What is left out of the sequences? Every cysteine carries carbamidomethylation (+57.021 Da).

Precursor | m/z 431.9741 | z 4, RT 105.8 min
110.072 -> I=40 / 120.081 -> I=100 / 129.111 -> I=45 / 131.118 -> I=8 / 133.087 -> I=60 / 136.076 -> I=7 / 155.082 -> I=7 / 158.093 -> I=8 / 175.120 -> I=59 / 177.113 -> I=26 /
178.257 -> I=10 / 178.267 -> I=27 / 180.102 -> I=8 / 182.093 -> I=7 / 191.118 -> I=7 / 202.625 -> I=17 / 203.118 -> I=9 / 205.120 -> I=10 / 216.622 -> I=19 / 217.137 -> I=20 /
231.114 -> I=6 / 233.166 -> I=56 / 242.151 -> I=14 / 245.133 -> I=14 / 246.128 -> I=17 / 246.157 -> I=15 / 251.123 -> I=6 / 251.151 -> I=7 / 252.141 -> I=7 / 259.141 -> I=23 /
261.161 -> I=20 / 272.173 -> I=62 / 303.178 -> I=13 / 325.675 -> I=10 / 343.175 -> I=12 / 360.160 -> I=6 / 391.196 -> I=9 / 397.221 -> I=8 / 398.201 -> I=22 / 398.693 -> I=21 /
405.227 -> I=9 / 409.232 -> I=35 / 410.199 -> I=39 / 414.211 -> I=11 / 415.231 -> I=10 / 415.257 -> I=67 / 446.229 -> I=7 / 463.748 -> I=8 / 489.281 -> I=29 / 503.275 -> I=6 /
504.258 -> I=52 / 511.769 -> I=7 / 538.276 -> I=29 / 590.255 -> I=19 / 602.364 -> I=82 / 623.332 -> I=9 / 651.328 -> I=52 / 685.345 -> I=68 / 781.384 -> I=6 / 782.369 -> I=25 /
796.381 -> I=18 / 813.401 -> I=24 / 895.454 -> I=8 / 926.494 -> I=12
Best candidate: QALHAFMLQFEHPR
Confidence: secure
Precursor mass error: +3.2 ppm | Bonds covered: 7 of 13 | Protein match: Pseudouridine synthase (rluD, Q2K4Y2) | Location: 317-330 | Protein's organism: Rhizobium etli | Precursor neutral mass: 1723.867 Da | Residues whose order the peaks leave open: Q1-M7
Matched peaks:
120.081: Imm-F
685.345: y5
272.173: y2
175.120: y1
651.328: b6-NH3
504.258: b5-NH3
110.072: Imm-H
409.232: y3
538.276: y4
782.369: b7-NH3
813.401: y6
398.201: y6-H2O^2
398.693: y6-NH3^2
217.137: internal ML-CO
216.622: b4-H2O^2
796.381: y6-NH3
245.133: internal ML
242.151: internal LQ
926.494: y7
343.175: y5^2
205.120: y3^2
325.675: b6-H2O^2
391.196: b7-H2O^2
895.454: b8-NH3
158.093: y1-NH3
463.748: y7^2
251.151: internal LH
511.769: b9-H2O^2
182.093: b2-H2O
252.141: b5-H2O^2
503.275: b5-H2O
781.384: b7-H2O

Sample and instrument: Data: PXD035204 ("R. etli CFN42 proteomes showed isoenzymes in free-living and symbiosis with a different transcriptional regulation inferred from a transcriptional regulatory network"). The sample was sourced from Rhizobium etli CFN 42. Experimental condition: strain: CFN42; material: bacteroids from root nodules; setting: symbiosis with Phaseolus vulgaris; time: 18 days post-inoculation. The protease used was trypsin. Instrument and fragmentation method: LTQ, HCD.